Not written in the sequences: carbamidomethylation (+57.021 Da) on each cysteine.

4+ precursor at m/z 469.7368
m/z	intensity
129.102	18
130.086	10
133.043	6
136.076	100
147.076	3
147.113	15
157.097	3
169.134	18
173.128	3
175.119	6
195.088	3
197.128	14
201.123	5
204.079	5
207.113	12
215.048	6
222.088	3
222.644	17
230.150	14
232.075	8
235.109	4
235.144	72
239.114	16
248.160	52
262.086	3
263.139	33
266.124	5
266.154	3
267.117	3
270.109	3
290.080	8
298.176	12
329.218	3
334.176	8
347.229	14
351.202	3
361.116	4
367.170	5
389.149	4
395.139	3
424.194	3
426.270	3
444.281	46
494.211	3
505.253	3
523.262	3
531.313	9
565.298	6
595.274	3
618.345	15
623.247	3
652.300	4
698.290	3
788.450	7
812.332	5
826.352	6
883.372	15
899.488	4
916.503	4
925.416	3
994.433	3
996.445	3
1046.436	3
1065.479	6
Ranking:
1. VYACEVTHQGLSSPVTK - 0.99
Chemical formula: C81H130N22O27S | Monoisotopic mass: 1874.9196 Da | Cleavages seen: 12 of 16 | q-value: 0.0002 | Observed mass: 1874.918 Da | Order not shown by the fragments: V1-Y2, V6-H8, G10-L11
Ions assigned:
y(1): 147.113
y(2): 248.160
y(3): 347.229
y(4): 444.281
y(4)++: 222.644
y(5): 531.313
y(6): 618.345
y(8): 788.450
y(9): 916.503
b(2): 263.139
b(3): 334.176
b(4): 494.211
b(5): 623.247
y(1)-H2O: 129.102
y(1)-NH3: 130.086
y(2)-H2O: 230.150
y(3)-H2O: 329.218
y(4)-H2O: 426.270
y(9)-NH3: 899.488
a(2): 235.144
int PV-CO: 169.134
int VT-CO: 173.128
int PV: 197.128
int VT: 201.123
int AC-CO: 204.079
int YA-CO: 207.113
int AC: 232.075
int YA: 235.109
int TH: 239.114
int CE-CO: 262.086
int HQ: 266.124
int CE: 290.080
int PVT: 298.176
int ACE: 361.116
int THQ: 367.170
int CEV: 389.149
int YAC: 395.139
int THQG: 424.194
Imm-C(cam): 133.043
Imm-Y: 136.076

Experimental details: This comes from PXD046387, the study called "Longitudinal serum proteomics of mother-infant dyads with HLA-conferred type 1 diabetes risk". Sample organism: Homo sapiens. Recorded for this sample: material: serum; clinical group: HLA-conferred type 1 diabetes risk. The peptides come from proteins digested with trypsin. Fragmentation by HCD; spectra measured on Q Exactive HF.